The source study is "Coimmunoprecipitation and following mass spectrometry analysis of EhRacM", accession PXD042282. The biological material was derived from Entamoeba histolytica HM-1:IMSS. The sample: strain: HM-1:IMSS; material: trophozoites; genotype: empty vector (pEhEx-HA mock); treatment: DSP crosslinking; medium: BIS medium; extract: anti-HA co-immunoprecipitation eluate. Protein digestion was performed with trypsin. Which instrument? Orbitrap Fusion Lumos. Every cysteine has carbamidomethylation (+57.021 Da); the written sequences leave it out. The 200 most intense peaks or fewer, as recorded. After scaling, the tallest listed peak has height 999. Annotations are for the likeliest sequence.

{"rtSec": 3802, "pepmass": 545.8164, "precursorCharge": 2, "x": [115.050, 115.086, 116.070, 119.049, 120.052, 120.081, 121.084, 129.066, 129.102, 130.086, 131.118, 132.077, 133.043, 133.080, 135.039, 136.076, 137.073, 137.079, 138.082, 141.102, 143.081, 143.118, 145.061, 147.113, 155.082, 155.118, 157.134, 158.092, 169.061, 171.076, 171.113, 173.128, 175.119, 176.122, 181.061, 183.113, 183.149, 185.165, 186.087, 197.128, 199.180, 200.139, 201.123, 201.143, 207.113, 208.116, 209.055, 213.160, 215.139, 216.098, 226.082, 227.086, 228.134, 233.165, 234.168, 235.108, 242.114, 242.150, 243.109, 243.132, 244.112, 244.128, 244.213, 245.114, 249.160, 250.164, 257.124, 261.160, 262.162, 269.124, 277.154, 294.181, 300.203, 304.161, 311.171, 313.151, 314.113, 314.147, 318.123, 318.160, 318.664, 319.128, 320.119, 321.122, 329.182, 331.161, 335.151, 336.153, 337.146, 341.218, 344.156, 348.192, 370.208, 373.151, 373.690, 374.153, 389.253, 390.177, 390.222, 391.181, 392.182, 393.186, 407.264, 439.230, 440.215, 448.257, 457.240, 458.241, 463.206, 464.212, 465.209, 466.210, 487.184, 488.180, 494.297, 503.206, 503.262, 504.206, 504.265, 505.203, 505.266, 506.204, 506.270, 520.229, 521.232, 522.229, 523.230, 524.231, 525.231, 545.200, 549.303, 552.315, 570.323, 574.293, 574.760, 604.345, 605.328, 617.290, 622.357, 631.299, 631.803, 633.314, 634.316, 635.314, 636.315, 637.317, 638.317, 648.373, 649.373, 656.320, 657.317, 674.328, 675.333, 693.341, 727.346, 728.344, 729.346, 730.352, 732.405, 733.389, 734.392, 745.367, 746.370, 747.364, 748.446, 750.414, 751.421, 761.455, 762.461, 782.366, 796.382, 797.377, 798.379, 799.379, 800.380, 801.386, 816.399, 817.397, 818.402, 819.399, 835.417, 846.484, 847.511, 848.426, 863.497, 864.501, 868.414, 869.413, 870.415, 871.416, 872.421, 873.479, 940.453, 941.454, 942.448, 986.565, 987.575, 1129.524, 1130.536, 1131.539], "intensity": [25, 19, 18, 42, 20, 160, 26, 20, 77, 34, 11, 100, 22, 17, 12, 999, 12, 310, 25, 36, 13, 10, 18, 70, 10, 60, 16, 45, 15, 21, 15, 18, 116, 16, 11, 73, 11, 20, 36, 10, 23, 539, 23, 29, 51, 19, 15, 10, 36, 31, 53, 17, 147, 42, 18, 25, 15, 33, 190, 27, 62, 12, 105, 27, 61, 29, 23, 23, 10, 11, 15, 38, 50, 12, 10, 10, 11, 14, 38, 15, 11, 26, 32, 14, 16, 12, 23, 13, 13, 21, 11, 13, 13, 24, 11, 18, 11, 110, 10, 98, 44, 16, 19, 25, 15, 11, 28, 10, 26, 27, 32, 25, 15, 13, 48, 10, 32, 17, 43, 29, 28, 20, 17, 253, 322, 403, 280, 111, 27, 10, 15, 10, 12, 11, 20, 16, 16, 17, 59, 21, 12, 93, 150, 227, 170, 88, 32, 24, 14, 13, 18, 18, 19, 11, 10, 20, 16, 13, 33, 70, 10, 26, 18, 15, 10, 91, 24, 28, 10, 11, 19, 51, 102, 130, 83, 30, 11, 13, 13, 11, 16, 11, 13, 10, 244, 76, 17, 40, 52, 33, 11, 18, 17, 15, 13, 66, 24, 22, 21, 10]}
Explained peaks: y1 +K = 147.113, y2 +F = 294.181, y3 +L = 407.264, y4 +S = 494.297, y5 +Q = 622.357, y6 +Q = 750.414, y7 +I = 863.497, b2 +NI = 228.134, b3 +I = 341.218, y1-18 = 129.102, y1-17 = 130.086, y2-17 = 277.154, y3-18 = 389.253, y5-18 = 604.345, y5-17 = 605.328, y6-18 = 732.405, y6-17 = 733.389, a2 = 200.139, internal QSL-18 = 311.171, internal QSL = 329.182, internal QQS = 344.156, internal SLF = 348.192, internal IQQ = 370.208, internal IQQS = 457.240, Imm-F = 120.081, Imm-F iso1 = 121.084, a2 iso1 = 201.143, internal IQQS iso1 = 458.241, y6-17 iso1 = 734.392, y6 iso1 = 751.421, y7 iso1 = 864.501
Candidate sequences:
1. NIIQQSLFK [confident]
Modifications: none; Elemental formula: C50H83N13O14; Calculated mass: 1089.6182 Da; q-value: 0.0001; From protein: Adhesin 112 (EhADH112) (EHI_181220, A0A8U0WNY2); Residues: 580-588; Organism: Entamoeba histolytica; Precursor neutral mass: 1089.618 Da